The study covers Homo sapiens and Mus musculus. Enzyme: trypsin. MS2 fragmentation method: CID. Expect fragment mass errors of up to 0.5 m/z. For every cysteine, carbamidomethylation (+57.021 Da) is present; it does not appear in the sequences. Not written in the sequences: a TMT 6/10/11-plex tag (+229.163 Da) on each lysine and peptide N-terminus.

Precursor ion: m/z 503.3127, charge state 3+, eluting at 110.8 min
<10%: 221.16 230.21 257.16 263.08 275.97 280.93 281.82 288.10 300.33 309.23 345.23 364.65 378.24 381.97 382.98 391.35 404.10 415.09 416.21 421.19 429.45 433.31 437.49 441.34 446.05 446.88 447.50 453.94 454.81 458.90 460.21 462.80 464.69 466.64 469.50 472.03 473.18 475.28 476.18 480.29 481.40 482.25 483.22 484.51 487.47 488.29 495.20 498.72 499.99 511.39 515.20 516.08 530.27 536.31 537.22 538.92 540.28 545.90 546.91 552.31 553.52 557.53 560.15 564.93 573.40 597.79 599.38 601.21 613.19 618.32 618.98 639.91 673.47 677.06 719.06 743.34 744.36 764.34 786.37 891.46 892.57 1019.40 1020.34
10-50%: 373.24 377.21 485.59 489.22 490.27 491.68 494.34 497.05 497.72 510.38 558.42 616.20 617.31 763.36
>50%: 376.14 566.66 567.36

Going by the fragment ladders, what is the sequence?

Neutral precursor mass: 1506.916 Da, from m/z 503.3127 at charge 3+.

Starting from water plus a proton (19.018), the y series reads from the C-terminus:
y1 376.14: +357.12 = K(+229.16)
y2 489.22: +113.08 = L/I
y3 617.31: +128.09 = Q
From the end of the y ladder to the whole peptide (MH+): 890.61 = a gap that this step does not resolve

b ions, from the N-terminus, starting at a proton (1.007):
b(n) 515.20: +514.19 = a gap that could be E + R, or V + W, after taking off the terminal +229.16
b(n) 616.20: +101.00 = T
b(n) 763.36: +147.16 = F
b(n) 891.46: +128.10 = Q
b(n) 1019.40: +127.94 = Q
Last b ion to MH+ minus water: 470.51 = a gap that could be K(+229.16) + L/I

Together the steps give [514.19 Da]TFQQLK, with each open stretch written as its mass. I and L are not distinguished.

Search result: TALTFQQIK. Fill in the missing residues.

The gap of 514.19 is [TMT6plex]-TAL, calculated 514.332.
Its calculated mass is 1506.918 Da, and the precursor gives 1506.916.

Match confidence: confident
Identified fragments:
m/z 376.14: y1
m/z 489.22: y2
m/z 617.31: y3
m/z 515.20: b3
m/z 616.20: b4
m/z 763.36: b5
m/z 891.46: b6
m/z 446.05: b6^2
m/z 1019.40: b7
m/z 510.38: b7^2
m/z 566.66: b8^2
m/z 373.24: y4^2 or b5-18^2
m/z 377.21: y1+i
m/z 490.27: y2+i
m/z 618.32: y3+i
m/z 764.34: b5+i